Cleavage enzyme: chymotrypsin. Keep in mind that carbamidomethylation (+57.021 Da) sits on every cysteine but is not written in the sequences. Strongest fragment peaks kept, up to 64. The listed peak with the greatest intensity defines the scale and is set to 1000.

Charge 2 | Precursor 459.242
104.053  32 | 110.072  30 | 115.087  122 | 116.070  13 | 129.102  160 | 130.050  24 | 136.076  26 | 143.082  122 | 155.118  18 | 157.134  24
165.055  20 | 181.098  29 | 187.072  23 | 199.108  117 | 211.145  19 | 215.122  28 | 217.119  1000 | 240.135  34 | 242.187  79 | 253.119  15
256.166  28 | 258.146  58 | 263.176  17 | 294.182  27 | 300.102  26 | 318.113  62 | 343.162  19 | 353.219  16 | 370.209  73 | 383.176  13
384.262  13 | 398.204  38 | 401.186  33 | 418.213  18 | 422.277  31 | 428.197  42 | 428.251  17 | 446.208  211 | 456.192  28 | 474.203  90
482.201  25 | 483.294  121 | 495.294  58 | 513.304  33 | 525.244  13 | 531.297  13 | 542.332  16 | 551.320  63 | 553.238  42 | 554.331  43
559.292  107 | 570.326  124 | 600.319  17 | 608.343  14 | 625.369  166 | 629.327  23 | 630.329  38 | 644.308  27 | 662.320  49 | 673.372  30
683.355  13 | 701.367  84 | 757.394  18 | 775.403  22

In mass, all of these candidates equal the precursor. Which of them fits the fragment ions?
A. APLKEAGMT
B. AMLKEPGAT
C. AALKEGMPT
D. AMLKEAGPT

Answer: C
Matched b and y ion counts: 0 for A, 0 for B, 9 for C and 2 for D.

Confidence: confident, 99%
Fragment ions: 217.12 y2, 446.21 internal-KEGM, 570.33 b6, 143.08 b2, 115.09 a2, 199.11 y2-H2O, 701.37 b7, 242.19 internal-LK, 318.11 internal-EGM, 258.15 internal-KE, 495.29 b5-H2O, 662.32 y6, 240.14 internal-KE-H2O, 513.30 b5, 104.05 imm M, 673.37 a7, 256.17 b3, 644.31 y6-H2O, 300.10 internal-EGM-H2O, 187.07 internal-EG, 775.40 y7, 757.39 y7-H2O, 428.25 internal-LKEG, 542.33 a6, 384.26 b4, 683.36 b7-H2O